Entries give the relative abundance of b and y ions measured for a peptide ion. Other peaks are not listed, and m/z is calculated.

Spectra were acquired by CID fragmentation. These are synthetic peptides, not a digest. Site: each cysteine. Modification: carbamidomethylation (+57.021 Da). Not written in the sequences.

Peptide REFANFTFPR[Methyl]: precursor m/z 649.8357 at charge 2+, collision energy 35
(189.135, 2) y1
(286.151, 11) b2
(433.219, 9) b3
(433.730, 2) y7(2+)
(504.257, 5) b4
(534.303, 7) y4
(555.772, 1) b9(2+)
(618.299, 13) b5
(681.372, 6) y5
(765.368, 5) b6
(795.415, 8) y6
(866.416, 27) b7
(1013.520, 100) y8
(1110.537, 16) b9
(1142.563, 27) y9

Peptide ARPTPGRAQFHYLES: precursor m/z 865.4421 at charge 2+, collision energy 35
(426.246, 2) b4
(575.786, 2) y9(2+)
(580.320, 3) b6
(610.326, 7) b11(2+)
(648.299, 6) y5
(652.823, 2) y11(2+)
(691.857, 11) b12(2+)
(736.421, 3) b7
(748.399, 19) b13(2+)
(751.873, 4) y13(2+)
(807.458, 2) b8
(812.921, 100) b14(2+)
(829.924, 5) y14(2+)
(935.517, 1) b9
(994.463, 4) y8
(1082.585, 2) b10
(1150.564, 1) y9
(1304.638, 7) y11
(1502.739, 34) y13

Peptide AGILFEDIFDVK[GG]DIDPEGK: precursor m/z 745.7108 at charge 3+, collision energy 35
(242.150, 7) b3
(329.674, 1) y6(2+)
(355.234, 8) b4
(430.230, 16) y4
(502.302, 7) b5
(508.256, 10) y8(2+)
(545.257, 6) y5
(557.791, 9) y9(2+)
(615.304, 10) y10(2+)
(631.345, 4) b6
(658.341, 3) y6
(688.838, 14) y11(2+)
(731.882, 2) b12(2+)
(773.368, 11) y7
(789.396, 2) b13(2+)
(802.894, 16) y13(2+)
(859.456, 5) b8
(867.415, 30) y14(2+)
(903.451, 7) b15(2+)
(940.949, 72) y15(2+)
(997.491, 100) y16(2+)
(1006.524, 4) b9
(1015.505, 3) y8
(1016.499, 3) b17(2+)
(1054.033, 4) y17(2+)
(1082.544, 2) y18(2+)
(1121.551, 3) b10
(1220.620, 4) b11
(1229.601, 1) y10

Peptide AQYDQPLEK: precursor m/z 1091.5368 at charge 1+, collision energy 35
(363.166, 1) b3
(389.239, 5) y3
(478.193, 4) b4
(486.292, 100) y4
(606.252, 8) b5
(614.351, 24) y5
(703.305, 3) b6
(729.378, 14) y6
(816.389, 10) b7
(892.441, 24) y7
(945.431, 26) b8
(1020.500, 2) y8

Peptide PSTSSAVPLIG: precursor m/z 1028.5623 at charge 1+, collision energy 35
(373.172, 3) b4
(399.260, 10) y4
(460.204, 3) b5
(498.329, 6) y5
(531.241, 20) b6
(630.309, 100) b7
(727.362, 4) b8
(743.430, 3) y8
(840.446, 21) b9
(953.530, 98) b10

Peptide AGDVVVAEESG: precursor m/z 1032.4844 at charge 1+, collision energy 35
(343.161, 2) b4
(442.230, 6) b5
(541.298, 21) b6
(591.262, 12) y6
(612.335, 21) b7
(690.330, 4) y7
(741.378, 38) b8
(789.399, 1) y8
(870.420, 100) b9
(957.452, 98) b10

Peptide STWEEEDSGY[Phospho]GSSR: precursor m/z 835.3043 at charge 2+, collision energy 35
(262.151, 3) y2
(349.183, 5) y3
(375.166, 6) b3
(397.147, 1) y7(2+)
(406.204, 46) y4
(454.661, 3) y8(2+)
(504.209, 19) b4
(519.182, 2) y9(2+)
(583.703, 19) y10(2+)
(633.251, 17) b5
(648.225, 8) y11(2+)
(649.234, 27) y5
(706.256, 49) y6
(741.264, 100) y12(2+)
(762.294, 44) b6
(791.788, 28) y13(2+)
(793.288, 55) y7
(877.321, 24) b7
(908.315, 58) y8
(964.353, 18) b8
(1021.375, 5) b9
(1037.357, 39) y9
(1166.400, 42) y10
(1264.404, 29) b10
(1295.442, 15) y11
(1321.426, 6) b11
(1408.458, 3) b12
(1481.522, 3) y12
(1495.490, 4) b13

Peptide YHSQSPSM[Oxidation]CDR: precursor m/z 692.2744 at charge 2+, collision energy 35
(301.130, 57) b2
(302.130, 4) b5(2+)
(388.162, 15) b3
(394.172, 2) b7(2+)
(450.177, 2) y3
(498.697, 6) y8(2+)
(516.220, 6) b4
(542.213, 1) y9(2+)
(597.212, 3) y4
(603.252, 16) b5
(610.743, 14) y10(2+)
(684.244, 7) y5
(781.297, 37) y6
(868.329, 36) y7
(996.387, 24) y8
(1083.419, 100) y9
(1209.430, 6) b10